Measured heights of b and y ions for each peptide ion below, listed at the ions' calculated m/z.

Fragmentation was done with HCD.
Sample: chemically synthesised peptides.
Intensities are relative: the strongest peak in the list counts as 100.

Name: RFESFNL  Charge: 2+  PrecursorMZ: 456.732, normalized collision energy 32
Mz:132.102; intensity:23.0; assignment:y1
Mz:246.145; intensity:8.0; assignment:y2
Mz:304.177; intensity:7.0; assignment:b2
Mz:433.219; intensity:27.0; assignment:b3
Mz:520.251; intensity:100.0; assignment:b4
Mz:667.320; intensity:48.0; assignment:b5
Mz:781.363; intensity:43.0; assignment:b6

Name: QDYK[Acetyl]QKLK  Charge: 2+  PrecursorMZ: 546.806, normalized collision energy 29
Mz:147.113; intensity:100.0; assignment:y1
Mz:244.093; intensity:26.0; assignment:b2
Mz:260.197; intensity:55.0; assignment:y2
Mz:343.732; intensity:17.0; assignment:y5++
Mz:388.292; intensity:34.0; assignment:y3
Mz:407.156; intensity:23.0; assignment:b3
Mz:425.263; intensity:72.0; assignment:y6++
Mz:473.753; intensity:14.0; assignment:b7++
Mz:482.777; intensity:18.0; assignment:y7++
Mz:516.350; intensity:49.0; assignment:y4
Mz:577.262; intensity:15.0; assignment:b4
Mz:686.456; intensity:46.0; assignment:y5
Mz:705.320; intensity:4.0; assignment:b5
Mz:833.415; intensity:3.0; assignment:b6
Mz:849.519; intensity:73.0; assignment:y6
Mz:946.499; intensity:21.0; assignment:b7
Mz:964.546; intensity:30.0; assignment:y7

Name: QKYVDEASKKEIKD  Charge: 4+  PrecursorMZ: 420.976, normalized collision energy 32
Mz:134.045; intensity:59.0; assignment:y1
Mz:262.140; intensity:100.0; assignment:y2
Mz:306.847; intensity:8.4; assignment:y8+++
Mz:380.732; intensity:13.3; assignment:y6++
Mz:420.224; intensity:19.3; assignment:b3
Mz:421.226; intensity:50.6; assignment:y11+++
Mz:424.248; intensity:55.4; assignment:y7++
Mz:459.766; intensity:85.5; assignment:y8++
Mz:504.266; intensity:31.3; assignment:y4
Mz:524.288; intensity:49.4; assignment:y9++
Mz:581.801; intensity:55.4; assignment:y10++
Mz:631.335; intensity:28.9; assignment:y11++
Mz:632.361; intensity:45.8; assignment:y5
Mz:712.867; intensity:15.7; assignment:y12++
Mz:760.456; intensity:16.9; assignment:y6
Mz:847.488; intensity:15.7; assignment:y7
Mz:918.525; intensity:15.7; assignment:y8

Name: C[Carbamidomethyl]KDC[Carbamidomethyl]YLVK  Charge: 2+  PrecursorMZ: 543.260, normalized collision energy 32
Mz:147.113; intensity:100.0; assignment:y1
Mz:246.181; intensity:56.0; assignment:y2
Mz:289.133; intensity:17.0; assignment:b2
Mz:359.265; intensity:14.0; assignment:y3
Mz:364.131; intensity:16.0; assignment:b5++
Mz:404.160; intensity:18.0; assignment:b3
Mz:420.673; intensity:10.0; assignment:b6++
Mz:463.244; intensity:34.0; assignment:y7++
Mz:522.329; intensity:9.0; assignment:y4
Mz:564.190; intensity:10.0; assignment:b4
Mz:682.359; intensity:27.0; assignment:y5
Mz:727.254; intensity:35.0; assignment:b5
Mz:797.386; intensity:91.0; assignment:y6
Mz:840.338; intensity:48.0; assignment:b6
Mz:925.481; intensity:11.0; assignment:y7
Mz:939.406; intensity:19.0; assignment:b7

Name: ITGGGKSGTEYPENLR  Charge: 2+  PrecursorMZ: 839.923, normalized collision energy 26
Mz:175.119; intensity:9.0; assignment:y1
Mz:215.139; intensity:6.0; assignment:b2
Mz:288.203; intensity:3.0; assignment:y2
Mz:329.182; intensity:5.0; assignment:b4
Mz:386.203; intensity:6.0; assignment:b5
Mz:402.246; intensity:12.0; assignment:y3
Mz:514.298; intensity:21.0; assignment:b6
Mz:531.289; intensity:3.0; assignment:y4
Mz:601.330; intensity:18.0; assignment:b7
Mz:628.341; intensity:50.0; assignment:y5
Mz:647.325; intensity:10.0; assignment:y11++
Mz:658.352; intensity:5.0; assignment:b8
Mz:675.836; intensity:12.0; assignment:y12++
Mz:704.347; intensity:17.0; assignment:y13++
Mz:732.857; intensity:98.0; assignment:y14++
Mz:759.400; intensity:6.0; assignment:b9
Mz:783.381; intensity:96.0; assignment:y15++
Mz:791.405; intensity:39.0; assignment:y6
Mz:888.442; intensity:13.0; assignment:b10
Mz:920.447; intensity:16.0; assignment:y7
Mz:1021.495; intensity:14.0; assignment:y8
Mz:1051.505; intensity:28.0; assignment:b11
Mz:1078.516; intensity:49.0; assignment:y9
Mz:1165.548; intensity:100.0; assignment:y10
Mz:1277.601; intensity:4.0; assignment:b13
Mz:1293.643; intensity:6.0; assignment:y11
Mz:1407.686; intensity:3.0; assignment:y13
Mz:1464.708; intensity:17.0; assignment:y14
Mz:1504.728; intensity:4.0; assignment:b15